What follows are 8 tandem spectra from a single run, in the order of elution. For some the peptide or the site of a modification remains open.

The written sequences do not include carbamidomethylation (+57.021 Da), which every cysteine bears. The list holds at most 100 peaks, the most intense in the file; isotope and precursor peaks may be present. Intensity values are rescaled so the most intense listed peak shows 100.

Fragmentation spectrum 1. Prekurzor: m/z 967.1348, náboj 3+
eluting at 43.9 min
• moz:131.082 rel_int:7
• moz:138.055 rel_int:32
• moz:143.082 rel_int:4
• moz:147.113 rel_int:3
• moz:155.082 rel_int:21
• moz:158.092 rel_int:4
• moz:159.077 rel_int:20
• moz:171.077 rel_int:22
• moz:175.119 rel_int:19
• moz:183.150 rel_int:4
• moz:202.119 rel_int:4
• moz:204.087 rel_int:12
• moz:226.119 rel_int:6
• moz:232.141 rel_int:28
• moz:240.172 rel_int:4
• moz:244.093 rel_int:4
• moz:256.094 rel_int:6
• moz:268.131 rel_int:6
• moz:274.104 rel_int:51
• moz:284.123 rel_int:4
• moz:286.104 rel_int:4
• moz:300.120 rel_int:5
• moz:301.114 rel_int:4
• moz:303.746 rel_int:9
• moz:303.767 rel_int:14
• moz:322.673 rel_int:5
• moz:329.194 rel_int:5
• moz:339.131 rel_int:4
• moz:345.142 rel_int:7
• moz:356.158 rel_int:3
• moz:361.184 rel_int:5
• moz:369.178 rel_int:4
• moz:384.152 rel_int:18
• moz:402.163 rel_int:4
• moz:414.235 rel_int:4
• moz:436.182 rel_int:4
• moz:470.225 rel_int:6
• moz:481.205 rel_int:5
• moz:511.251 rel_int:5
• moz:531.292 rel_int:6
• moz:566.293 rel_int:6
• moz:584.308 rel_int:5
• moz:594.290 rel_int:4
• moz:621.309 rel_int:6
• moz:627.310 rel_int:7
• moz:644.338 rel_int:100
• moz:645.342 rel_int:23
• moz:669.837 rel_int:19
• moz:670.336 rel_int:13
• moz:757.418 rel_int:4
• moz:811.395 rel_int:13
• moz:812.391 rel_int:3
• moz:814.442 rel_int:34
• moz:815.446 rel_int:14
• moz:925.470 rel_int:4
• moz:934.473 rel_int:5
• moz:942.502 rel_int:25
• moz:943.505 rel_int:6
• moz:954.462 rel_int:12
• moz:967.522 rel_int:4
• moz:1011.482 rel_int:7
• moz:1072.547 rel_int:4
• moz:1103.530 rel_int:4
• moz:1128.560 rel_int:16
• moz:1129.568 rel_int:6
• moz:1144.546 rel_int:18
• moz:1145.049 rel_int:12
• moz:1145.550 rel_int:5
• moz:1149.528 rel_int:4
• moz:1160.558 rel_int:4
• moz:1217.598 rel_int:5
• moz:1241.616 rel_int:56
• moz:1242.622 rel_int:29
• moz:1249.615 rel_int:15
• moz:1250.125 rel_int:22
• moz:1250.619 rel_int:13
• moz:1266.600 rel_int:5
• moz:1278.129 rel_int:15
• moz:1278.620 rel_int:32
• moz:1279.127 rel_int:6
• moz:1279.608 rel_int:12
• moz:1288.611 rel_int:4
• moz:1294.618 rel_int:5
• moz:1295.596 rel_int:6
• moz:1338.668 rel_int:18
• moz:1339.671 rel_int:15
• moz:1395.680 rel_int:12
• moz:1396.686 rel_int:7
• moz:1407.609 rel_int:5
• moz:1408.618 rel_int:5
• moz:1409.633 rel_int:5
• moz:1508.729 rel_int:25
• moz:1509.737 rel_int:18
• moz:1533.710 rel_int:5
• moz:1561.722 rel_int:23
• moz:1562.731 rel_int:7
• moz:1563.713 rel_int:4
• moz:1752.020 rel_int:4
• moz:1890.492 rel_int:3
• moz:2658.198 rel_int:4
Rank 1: TGDAGPLGERGPP(+15.99)GP(+15.99)P(+15.99)GPP(+15.99)GEQGLP(+15.99)GLEGR
Est. probability: 65%
Observed mass: 2898.383 Da
Fragment annotation:
| m/z | ion |
|---|---|
| 131.082 | a2 |
| 143.082 | P(+15.99)G-CO internal |
| 155.082 | GP internal |
| 158.092 | y1-NH3 |
| 159.077 | b2 |
| 171.077 | P(+15.99)G internal |
| 175.119 | y1 |
| 226.119 | AGP internal |
| 232.141 | y2 |
| 244.093 | GDA internal |
| 256.094 | b3-H2O |
| 268.131 | GPP(+15.99) internal |
| 274.104 | b3 |
| 284.123 | P(+15.99)GP(+15.99) internal |
| 300.120 | P(+15.99)GE internal |
| 301.114 | GDAG internal |
| 322.673 | y6++ |
| 345.142 | b4 |
| 361.184 | y3 |
| 384.152 | b5-H2O |
| 402.163 | b5 |
| 470.225 | P(+15.99)GLEG internal |
| 481.205 | b6-H2O |
| 531.292 | y5 |
| 594.290 | b7-H2O |
| 621.309 | y12++ |
| 627.310 | y6-NH3 |
| 644.338 | y6 |
| 645.342 | y6 M+1 |
| 669.837 | y13++ |
| 670.336 | y13++ M+1 |
| 757.418 | y7 |
| 811.395 | y16++ |
| 814.442 | y8 |
| 815.446 | y8 M+1 |
| 925.470 | y9-NH3 |
| 942.502 | y9 |
| 943.505 | y9 M+1 |
| 954.462 | b10 |
| 1011.482 | b11 |
| 1128.560 | y11 |
| 1129.568 | y11 M+1 |
| 1144.546 | y23++ |
| 1145.049 | y23++ M+1 |
| 1145.550 | y23++ M+2 |
| 1241.616 | y12 |
| 1242.622 | y12 M+1 |
| 1249.615 | y25++ |
| 1250.125 | y25++ M+1 |
| 1250.619 | a14 |
| 1278.129 | y26++ |
| 1278.620 | b14 |
| 1338.668 | y13 |
| 1339.671 | y13 M+1 |
| 1395.680 | y14 |
| 1396.686 | y14 M+1 |
| 1508.729 | y15 |
| 1509.737 | y15 M+1 |
| 1561.722 | b17 |
| 1562.731 | b17 M+1 |

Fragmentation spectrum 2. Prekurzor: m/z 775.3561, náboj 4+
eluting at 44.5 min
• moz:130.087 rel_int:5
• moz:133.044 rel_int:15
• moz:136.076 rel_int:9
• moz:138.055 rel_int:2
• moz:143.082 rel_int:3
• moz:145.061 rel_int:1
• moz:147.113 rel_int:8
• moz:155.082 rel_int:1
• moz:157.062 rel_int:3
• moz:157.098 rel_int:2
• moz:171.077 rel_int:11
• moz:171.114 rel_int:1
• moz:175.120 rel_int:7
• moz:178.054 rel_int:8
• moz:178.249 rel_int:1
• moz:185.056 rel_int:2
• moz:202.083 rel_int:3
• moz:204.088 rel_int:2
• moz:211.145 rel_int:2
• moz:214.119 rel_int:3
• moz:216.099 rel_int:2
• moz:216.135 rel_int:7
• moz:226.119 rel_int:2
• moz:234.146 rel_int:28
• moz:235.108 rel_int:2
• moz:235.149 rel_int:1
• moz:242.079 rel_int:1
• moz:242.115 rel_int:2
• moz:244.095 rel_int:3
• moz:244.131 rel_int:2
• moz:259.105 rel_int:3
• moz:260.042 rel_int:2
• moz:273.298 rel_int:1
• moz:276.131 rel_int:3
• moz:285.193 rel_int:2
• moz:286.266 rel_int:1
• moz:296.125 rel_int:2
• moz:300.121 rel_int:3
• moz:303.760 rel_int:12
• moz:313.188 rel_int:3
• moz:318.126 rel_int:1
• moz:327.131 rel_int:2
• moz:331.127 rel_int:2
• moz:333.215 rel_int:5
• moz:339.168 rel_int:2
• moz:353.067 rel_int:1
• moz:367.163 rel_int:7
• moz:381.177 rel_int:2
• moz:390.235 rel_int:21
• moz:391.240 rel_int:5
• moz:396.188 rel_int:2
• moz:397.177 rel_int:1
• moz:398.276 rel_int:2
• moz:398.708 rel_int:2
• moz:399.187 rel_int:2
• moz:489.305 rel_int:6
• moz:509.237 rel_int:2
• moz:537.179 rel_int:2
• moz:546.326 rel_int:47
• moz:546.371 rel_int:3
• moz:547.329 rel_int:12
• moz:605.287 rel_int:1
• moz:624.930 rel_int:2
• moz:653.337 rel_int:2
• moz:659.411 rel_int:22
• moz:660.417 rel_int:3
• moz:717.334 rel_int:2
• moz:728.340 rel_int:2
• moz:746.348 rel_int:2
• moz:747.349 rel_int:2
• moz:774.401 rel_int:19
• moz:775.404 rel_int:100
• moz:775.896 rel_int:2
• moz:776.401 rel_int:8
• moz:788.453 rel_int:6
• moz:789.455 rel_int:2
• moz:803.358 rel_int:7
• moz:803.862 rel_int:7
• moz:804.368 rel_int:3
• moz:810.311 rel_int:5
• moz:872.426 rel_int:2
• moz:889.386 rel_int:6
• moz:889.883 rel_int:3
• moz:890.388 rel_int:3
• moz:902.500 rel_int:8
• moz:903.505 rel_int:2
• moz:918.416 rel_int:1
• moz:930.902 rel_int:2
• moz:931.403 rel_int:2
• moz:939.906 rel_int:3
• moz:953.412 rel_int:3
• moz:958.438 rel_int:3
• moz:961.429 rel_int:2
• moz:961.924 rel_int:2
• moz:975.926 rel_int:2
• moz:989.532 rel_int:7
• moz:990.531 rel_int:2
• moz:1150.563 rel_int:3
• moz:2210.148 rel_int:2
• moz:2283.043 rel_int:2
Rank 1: SGNCYLDVRPRGDN(+0.98)GDTACSNEIGVGVSK
Est. probability: 85%
Molecular formula: C124H200N40O49S2
Observed mass: 3097.395 Da
Fragment annotation:
| m/z | ion |
|---|---|
| 130.087 | y1-NH3 |
| 133.044 | C(cam) immonium |
| 136.076 | Y immonium |
| 145.061 | b2 |
| 147.113 | y1 |
| 157.098 | GV internal |
| 171.114 | IG internal |
| 202.083 | SN internal |
| 214.119 | GVG internal |
| 216.099 | NE-CO internal |
| 216.135 | y2-H2O |
| 226.119 | GVS-H2O internal |
| 234.146 | y2 |
| 235.149 | y2 M+1 |
| 242.079 | b3-NH3 |
| 244.095 | NE internal |
| 244.131 | GVS internal |
| 259.105 | b3 |
| 313.188 | GVGV internal |
| 331.127 | SNE internal |
| 333.215 | y3 |
| 390.235 | y4 |
| 391.240 | y4 M+1 |
| 489.305 | y5 |
| 546.326 | y6 |
| 547.329 | y6 M+1 |
| 659.411 | y7 |
| 660.417 | y7 M+1 |
| 747.349 | y15++ |
| 788.453 | y8 |
| 789.455 | y8 M+1 |
| 803.358 | b14++ |
| 803.862 | b14++ M+1 |
| 804.368 | b14++ M+2 |
| 810.311 | b7 |
| 889.386 | b16++ |
| 889.883 | b16++ M+1 |
| 890.388 | b16++ M+2 |
| 902.500 | y9 |
| 903.505 | y9 M+1 |
| 930.902 | b17-H2O++ |
| 931.403 | b17-H2O++ M+1 |
| 939.906 | b17++ |
| 989.532 | y10 |
| 990.531 | y10 M+1 |

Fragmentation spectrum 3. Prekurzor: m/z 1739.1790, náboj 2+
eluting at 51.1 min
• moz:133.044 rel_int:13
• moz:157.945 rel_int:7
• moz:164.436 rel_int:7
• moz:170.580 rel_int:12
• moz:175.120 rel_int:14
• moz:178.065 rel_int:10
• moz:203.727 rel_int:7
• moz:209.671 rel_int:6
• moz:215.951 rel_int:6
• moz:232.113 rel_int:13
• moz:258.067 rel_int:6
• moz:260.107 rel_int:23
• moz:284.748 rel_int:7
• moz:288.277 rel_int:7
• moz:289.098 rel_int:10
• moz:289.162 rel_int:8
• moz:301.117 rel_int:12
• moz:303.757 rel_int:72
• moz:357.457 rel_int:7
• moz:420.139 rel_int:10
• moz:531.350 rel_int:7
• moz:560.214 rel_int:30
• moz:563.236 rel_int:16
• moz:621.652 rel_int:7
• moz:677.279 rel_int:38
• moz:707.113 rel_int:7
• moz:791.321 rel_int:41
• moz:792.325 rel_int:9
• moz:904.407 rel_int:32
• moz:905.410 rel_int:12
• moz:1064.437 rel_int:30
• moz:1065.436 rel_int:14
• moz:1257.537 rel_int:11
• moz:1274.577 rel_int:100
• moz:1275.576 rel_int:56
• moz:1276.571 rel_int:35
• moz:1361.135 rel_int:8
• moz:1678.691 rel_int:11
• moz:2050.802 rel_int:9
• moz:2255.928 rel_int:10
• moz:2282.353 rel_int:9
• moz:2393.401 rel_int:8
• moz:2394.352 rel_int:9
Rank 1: CVDGQCVCQDGFAGEDCNEPLCLNNCNNR via the M+2 peak
Est. probability: 60%
Competing matches: CVDGQCVCQDGFAGEDCN(+0.98)EPLCLNNCNNR via the M+1 peak (25%)
Observed mass: 3476.343 Da (M+2 peak)
Fragment annotation, assuming the first:
| m/z | ion |
|---|---|
| 133.044 | a1 |
| 175.120 | y1 |
| 232.113 | a2 |
| 260.107 | b2 |
| 289.098 | QC internal |
| 289.162 | y2 |
| 301.117 | DGQ internal |
| 420.139 | CVC internal |
| 560.214 | b5 |
| 563.236 | y4 |
| 677.279 | y5 |
| 791.321 | y6 |
| 792.325 | y6 M+1 |
| 904.407 | y7 |
| 905.410 | y7 M+1 |
| 1064.437 | y8 |
| 1065.436 | y8 M+1 |
| 1257.537 | y10-NH3 |
| 1274.577 | y10 |
| 1275.576 | y10 M+1 |
| 1276.571 | y10 M+2 |

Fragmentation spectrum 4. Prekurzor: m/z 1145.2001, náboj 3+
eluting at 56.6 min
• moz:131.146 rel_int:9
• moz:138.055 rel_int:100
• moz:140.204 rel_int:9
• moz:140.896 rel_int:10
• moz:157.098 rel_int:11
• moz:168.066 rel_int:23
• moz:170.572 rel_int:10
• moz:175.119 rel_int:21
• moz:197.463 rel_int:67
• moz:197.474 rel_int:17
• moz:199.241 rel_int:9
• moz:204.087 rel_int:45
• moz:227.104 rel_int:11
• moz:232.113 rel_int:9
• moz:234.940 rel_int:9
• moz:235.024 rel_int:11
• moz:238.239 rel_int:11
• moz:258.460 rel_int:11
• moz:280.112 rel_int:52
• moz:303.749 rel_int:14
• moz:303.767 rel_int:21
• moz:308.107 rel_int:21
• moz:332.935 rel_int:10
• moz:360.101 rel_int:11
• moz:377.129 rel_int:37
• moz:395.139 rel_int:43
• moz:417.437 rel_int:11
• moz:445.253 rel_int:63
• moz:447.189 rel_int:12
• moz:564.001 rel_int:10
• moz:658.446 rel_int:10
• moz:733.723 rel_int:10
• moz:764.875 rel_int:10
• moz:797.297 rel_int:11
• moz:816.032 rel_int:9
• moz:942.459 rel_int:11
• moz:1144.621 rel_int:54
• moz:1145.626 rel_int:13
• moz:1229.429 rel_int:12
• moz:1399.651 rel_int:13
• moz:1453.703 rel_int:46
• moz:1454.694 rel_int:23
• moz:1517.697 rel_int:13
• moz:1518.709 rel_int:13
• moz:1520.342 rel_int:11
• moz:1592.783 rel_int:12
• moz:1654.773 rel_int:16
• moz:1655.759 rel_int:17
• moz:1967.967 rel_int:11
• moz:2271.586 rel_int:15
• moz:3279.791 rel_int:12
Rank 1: CFSIDNPGYEPEVVAVHPSGDM(+15.99)VAVGGADGNVR via the M+2 peak
Est. probability: 50%
Competing matches: CFSIDNPGYEPEVVAVHP(+15.99)SGDMVAVGGADGNVR via the M+2 peak (10%)
Observed mass: 3432.578 Da (M+2 peak)
Fragment annotation, assuming the first:
| m/z | ion |
|---|---|
| 175.119 | y1 |
| 280.112 | a2 |
| 308.107 | b2 |
| 377.129 | b3-H2O |
| 395.139 | b3 |
| 445.253 | y4 |
| 447.189 | PGYE internal |
| 1453.703 | y16-CH4SO |
| 1454.694 | y16-CH4SO M+1 |
| 1517.697 | y16 |
| 1518.709 | y16 M+1 |
| 1654.773 | y17 |

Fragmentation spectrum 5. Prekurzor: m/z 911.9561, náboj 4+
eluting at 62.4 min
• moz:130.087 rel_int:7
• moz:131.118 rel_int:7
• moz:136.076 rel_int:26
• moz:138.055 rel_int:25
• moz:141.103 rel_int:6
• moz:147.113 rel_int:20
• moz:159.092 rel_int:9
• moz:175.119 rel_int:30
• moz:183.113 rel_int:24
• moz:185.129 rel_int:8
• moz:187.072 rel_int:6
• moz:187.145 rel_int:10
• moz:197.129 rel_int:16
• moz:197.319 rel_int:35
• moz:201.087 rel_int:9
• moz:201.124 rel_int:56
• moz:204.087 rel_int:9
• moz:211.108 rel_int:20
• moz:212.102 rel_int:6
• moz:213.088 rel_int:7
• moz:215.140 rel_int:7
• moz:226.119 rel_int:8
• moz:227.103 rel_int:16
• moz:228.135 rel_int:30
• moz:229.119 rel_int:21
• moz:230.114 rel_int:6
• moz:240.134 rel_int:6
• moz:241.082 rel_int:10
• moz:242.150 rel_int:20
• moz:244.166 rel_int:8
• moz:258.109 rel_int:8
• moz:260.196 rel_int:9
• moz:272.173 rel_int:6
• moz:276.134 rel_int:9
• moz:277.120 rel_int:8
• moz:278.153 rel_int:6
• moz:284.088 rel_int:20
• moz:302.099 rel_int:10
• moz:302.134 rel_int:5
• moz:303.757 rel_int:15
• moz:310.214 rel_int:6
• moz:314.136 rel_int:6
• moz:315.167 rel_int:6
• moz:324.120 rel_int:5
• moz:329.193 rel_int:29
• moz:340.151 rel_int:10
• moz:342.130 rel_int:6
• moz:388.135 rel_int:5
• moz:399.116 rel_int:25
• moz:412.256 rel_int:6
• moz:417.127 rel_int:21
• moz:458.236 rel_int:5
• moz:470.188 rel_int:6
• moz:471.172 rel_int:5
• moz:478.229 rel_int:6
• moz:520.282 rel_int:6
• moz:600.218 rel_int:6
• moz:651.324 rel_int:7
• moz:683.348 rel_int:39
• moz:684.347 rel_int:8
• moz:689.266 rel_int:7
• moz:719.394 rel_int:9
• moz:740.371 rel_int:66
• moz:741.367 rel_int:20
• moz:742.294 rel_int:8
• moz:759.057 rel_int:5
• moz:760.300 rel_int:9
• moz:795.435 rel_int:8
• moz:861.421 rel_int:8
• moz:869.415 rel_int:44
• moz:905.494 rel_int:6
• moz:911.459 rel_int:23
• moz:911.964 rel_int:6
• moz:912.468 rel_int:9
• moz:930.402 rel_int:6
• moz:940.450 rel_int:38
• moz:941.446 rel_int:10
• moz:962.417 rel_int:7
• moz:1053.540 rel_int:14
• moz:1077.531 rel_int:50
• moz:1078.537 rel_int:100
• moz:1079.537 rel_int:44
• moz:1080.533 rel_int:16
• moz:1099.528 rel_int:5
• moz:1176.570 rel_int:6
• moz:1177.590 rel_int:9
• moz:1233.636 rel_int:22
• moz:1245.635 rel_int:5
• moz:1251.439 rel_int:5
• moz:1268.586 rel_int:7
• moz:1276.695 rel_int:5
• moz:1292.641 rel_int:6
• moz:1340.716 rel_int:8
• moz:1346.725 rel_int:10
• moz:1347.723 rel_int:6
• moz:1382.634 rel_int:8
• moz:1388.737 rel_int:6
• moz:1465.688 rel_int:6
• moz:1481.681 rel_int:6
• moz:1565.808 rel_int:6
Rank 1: EEETEAAIGAPPAATEGPETKPVLMALAEGPGAEGPR via the M+1 peak
Est. probability: 90%
Molecular formula: C156H251N41O57S
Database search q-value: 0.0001
Observed mass: 3643.795 Da (M+1 peak)
Fragment annotation:
| m/z | ion |
|---|---|
| 175.119 | y1 |
| 212.102 | GPG internal |
| 226.119 | GAP internal |
| 240.134 | PAA internal |
| 241.082 | b2-H2O |
| 242.150 | AIG internal |
| 258.109 | AEG internal |
| 272.173 | y2 |
| 302.134 | TEA internal |
| 310.214 | PVL internal |
| 329.193 | y3 |
| 388.135 | b3 |
| 458.236 | y4 |
| 471.172 | b4-H2O |
| 600.218 | b5-H2O |
| 683.348 | y7 |
| 684.347 | y7 M+1 |
| 689.266 | b6 |
| 740.371 | y8 |
| 742.294 | b7-H2O |
| 760.300 | b7 |
| 869.415 | y9 |
| 930.402 | b9 |
| 940.450 | y10 |
| 941.446 | y10 M+1 |
| 1053.540 | y11 |

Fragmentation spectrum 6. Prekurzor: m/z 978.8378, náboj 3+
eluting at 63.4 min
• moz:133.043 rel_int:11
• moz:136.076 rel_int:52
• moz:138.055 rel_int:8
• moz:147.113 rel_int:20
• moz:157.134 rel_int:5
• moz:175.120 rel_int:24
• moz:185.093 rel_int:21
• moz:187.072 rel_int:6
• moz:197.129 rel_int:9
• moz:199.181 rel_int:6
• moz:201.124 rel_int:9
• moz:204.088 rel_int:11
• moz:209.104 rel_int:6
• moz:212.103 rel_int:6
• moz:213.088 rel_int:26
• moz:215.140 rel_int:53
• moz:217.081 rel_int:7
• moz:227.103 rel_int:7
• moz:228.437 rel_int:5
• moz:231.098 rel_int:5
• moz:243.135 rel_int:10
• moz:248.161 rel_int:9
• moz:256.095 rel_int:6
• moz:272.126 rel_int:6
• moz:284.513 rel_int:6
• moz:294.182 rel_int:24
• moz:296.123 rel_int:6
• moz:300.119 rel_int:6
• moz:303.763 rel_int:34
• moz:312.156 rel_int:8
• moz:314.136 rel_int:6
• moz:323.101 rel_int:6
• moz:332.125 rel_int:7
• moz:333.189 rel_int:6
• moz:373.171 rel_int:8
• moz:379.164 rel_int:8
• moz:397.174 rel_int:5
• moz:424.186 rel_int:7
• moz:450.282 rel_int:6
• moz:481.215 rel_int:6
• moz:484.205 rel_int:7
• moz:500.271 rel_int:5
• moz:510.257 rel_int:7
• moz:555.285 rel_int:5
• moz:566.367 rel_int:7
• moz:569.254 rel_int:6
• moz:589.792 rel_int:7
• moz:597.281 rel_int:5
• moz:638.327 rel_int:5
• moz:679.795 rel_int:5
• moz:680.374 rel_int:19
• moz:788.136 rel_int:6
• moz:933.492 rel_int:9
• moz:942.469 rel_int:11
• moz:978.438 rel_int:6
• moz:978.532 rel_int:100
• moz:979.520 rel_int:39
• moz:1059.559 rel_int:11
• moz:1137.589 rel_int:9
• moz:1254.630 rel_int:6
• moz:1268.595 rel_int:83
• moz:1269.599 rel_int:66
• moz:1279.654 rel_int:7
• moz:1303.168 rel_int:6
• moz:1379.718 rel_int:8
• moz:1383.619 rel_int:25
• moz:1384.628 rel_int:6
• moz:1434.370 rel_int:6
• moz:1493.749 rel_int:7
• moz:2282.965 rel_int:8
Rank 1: EISPDTTLLDLQNNEISELRKDDFK via the M+1 peak
Est. probability: 40%
Competing matches: EISPDTTLLDLQN(+0.98)NEISELRKDDFK (25%); EISPDTTLLDLQNN(+0.98)EISELRKDDFK (15%); EISPDTTLLDLQ(+0.98)NNEISELRKDDFK (5%)
Observed mass: 2933.492 Da (M+1 peak)
Fragment annotation, assuming the first:
| m/z | ion |
|---|---|
| 147.113 | y1 |
| 215.140 | a2 |
| 243.135 | b2 |
| 294.182 | y2 |
| 312.156 | b3-H2O |
| 1137.589 | y9 |
| 1254.630 | b22-NH3++ |
| 1379.718 | y11 |
| 1493.749 | y12 |

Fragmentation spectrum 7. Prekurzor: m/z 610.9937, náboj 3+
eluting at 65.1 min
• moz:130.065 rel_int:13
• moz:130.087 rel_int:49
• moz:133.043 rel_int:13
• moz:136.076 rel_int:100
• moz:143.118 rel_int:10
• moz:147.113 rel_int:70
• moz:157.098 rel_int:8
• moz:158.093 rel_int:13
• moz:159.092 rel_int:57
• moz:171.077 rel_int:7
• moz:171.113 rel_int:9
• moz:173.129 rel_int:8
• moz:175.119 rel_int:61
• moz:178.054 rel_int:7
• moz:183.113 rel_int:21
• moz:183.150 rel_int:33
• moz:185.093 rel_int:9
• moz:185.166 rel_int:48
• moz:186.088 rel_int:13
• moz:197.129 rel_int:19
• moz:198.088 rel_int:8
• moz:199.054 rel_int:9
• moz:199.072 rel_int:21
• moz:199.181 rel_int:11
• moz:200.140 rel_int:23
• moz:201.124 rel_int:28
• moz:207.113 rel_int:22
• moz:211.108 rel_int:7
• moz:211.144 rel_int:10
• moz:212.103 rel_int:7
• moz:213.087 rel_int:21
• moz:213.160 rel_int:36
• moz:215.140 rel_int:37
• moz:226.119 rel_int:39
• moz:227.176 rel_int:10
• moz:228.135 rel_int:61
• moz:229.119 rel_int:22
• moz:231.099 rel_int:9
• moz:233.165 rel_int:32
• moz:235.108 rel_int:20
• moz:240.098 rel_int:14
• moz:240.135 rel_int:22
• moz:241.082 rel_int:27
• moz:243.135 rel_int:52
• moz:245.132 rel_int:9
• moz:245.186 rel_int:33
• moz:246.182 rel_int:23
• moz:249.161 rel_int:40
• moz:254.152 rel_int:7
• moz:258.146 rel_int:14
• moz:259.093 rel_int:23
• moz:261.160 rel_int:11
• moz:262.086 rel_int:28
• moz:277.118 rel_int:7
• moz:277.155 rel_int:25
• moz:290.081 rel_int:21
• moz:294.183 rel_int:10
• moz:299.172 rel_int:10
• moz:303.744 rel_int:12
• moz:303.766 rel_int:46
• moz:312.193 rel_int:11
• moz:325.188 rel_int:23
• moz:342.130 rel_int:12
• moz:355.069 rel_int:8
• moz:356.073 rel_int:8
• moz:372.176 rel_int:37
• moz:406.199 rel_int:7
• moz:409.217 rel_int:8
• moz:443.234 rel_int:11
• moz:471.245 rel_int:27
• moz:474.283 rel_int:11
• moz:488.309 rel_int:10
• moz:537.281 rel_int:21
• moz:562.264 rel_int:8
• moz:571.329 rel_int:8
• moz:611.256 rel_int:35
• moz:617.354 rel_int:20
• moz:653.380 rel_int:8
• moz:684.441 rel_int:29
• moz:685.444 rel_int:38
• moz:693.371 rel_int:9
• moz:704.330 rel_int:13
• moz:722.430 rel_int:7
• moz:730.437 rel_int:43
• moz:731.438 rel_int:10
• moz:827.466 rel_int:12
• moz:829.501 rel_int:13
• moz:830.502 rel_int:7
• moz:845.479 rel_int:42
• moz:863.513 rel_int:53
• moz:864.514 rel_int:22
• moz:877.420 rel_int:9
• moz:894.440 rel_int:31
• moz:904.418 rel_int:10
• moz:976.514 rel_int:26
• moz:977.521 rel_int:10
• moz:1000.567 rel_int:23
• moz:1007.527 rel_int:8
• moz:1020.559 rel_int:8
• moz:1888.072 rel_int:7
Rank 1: QGINTTEEQVLEEIVK via the M+1 peak
Est. probability: 90%
Molecular formula: C78H132N20O30
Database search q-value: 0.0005
Observed mass: 1829.959 Da (M+1 peak)
Fragment annotation:
| m/z | ion |
|---|---|
| 130.087 | y1-NH3 |
| 147.113 | y1 |
| 158.093 | a2 |
| 186.088 | b2 |
| 246.182 | y2 |
| 299.172 | b3 |
| 488.309 | y4 |
| 617.354 | y5 |
| 730.437 | y6 |
| 731.438 | y6 M+1 |
| 829.501 | y7 |
| 830.502 | y7 M+1 |

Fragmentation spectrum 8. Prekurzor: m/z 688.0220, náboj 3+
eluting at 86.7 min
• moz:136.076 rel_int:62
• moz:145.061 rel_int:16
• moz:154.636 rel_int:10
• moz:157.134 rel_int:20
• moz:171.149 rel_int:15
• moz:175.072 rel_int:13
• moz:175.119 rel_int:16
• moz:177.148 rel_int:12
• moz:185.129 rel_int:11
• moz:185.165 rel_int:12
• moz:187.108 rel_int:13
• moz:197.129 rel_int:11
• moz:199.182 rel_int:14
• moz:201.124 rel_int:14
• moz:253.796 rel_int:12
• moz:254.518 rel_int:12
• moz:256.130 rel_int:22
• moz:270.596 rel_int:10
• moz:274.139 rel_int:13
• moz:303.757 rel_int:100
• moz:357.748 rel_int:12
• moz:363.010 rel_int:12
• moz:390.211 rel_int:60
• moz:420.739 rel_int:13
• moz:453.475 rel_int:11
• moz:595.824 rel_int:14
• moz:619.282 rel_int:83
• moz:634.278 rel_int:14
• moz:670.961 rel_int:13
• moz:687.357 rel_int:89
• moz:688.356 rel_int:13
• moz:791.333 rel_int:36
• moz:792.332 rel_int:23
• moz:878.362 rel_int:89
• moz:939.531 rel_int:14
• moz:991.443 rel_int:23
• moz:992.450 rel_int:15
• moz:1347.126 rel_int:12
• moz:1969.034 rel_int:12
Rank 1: SSVAAEVISLLLSGDGGDSQR via the M+1 peak
Est. probability: 90%
Molecular formula: C85H145N25O34
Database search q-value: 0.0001
Observed mass: 2061.044 Da (M+1 peak)
Fragment annotation:
| m/z | ion |
|---|---|
| 145.061 | SG internal |
| 175.072 | b2 |
| 175.119 | y1 |
| 187.108 | SV internal |
| 201.124 | IS internal |
| 256.130 | b3-H2O |
| 274.139 | b3 |
| 390.211 | y3 |
| 619.282 | y6 |
| 791.333 | y8 |
| 792.332 | y8 M+1 |
| 878.362 | y9 |
| 991.443 | y10 |
| 992.450 | y10 M+1 |

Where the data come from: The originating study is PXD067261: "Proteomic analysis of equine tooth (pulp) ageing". Sample: Equus caballus. Sample conditions: material: dental pulp of cheek tooth; extract: guanidine hydrochloride extract. Protease for the digest: trypsin. Spectrometer: Q Exactive HF.